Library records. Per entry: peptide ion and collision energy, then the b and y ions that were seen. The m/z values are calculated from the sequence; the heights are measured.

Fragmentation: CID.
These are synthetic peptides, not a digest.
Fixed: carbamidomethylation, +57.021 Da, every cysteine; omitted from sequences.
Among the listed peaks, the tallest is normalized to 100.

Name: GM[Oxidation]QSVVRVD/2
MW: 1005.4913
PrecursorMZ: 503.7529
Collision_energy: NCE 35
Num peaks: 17
205.06 13 b2
233.11 13 y2
333.12 12 b3
387.70 22 b7++
389.21 80 y3
401.72 18 y7++
420.15 21 b4
437.23 100 b8++
475.24 11 y8++
488.28 96 y4
519.22 21 b5
587.35 24 y5
618.29 29 b6
674.38 33 y6
774.39 37 b7
802.44 45 y7
873.46 5 b8

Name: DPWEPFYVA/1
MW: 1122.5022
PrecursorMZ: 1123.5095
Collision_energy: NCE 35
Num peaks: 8
528.21 4 b4
596.31 33 y5
725.35 5 y6
772.33 6 b6
911.43 4 y7
935.39 44 b7
1008.48 2 y8
1034.46 100 b8

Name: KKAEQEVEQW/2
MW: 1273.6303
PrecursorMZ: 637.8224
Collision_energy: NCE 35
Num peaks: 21
205.10 11 y1
257.20 3 b2
328.23 2 b3
333.16 12 y2
357.69 6 b6++
407.23 3 b7++
457.28 10 b4
462.20 8 y3
471.75 10 b8++
535.78 100 b9++
561.27 5 y4
585.34 13 b5
690.31 4 y5
714.38 20 b6
813.45 57 b7
818.37 7 y6
942.49 64 b8
947.41 2 y7
1018.45 3 y8
1070.55 32 b9
1146.54 6 y9

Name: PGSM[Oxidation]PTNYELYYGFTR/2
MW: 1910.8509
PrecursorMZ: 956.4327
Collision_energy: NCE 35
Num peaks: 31
276.17 1 y2
389.15 18 b4
423.24 5 y3
480.26 22 y4
486.20 2 b5
524.76 3 y8++
587.25 6 b6
606.29 3 y9++
643.32 37 y5
663.31 5 y10++
701.29 10 b7
762.36 18 y12++
806.38 44 y6
835.88 6 y13++
864.36 15 b8
879.40 7 y14++
907.91 5 y15++
919.47 40 y7
993.40 7 b9
1048.51 44 y8
1106.48 16 b10
1211.57 39 y9
1269.55 10 b11
1325.62 22 y10
1426.66 11 y11
1432.61 5 b12
1489.63 1 b13
1523.72 100 y12
1636.70 2 b14
1737.75 2 b15
1814.81 2 y15

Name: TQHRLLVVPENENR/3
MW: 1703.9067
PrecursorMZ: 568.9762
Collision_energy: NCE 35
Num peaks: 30
230.11 2 b2
289.16 3 y2
318.68 1 b5++
375.22 15 b6++
379.68 58 y6++
418.20 1 y3
424.76 49 b7++
429.21 17 y7++
474.29 91 b8++
478.74 2 y8++
522.82 4 b9++
523.27 6 b4
532.25 11 y4
535.29 4 y9++
587.34 2 b10++
591.83 1 y10++
636.36 2 b5
644.36 1 b11++
661.29 7 y5
669.88 3 y11++
708.88 8 b12++
738.41 18 y12++
749.44 5 b6
758.34 100 y6
765.90 2 b13++
802.44 2 y13++
848.51 15 b7
857.41 10 y7
947.58 29 b8
956.48 4 y8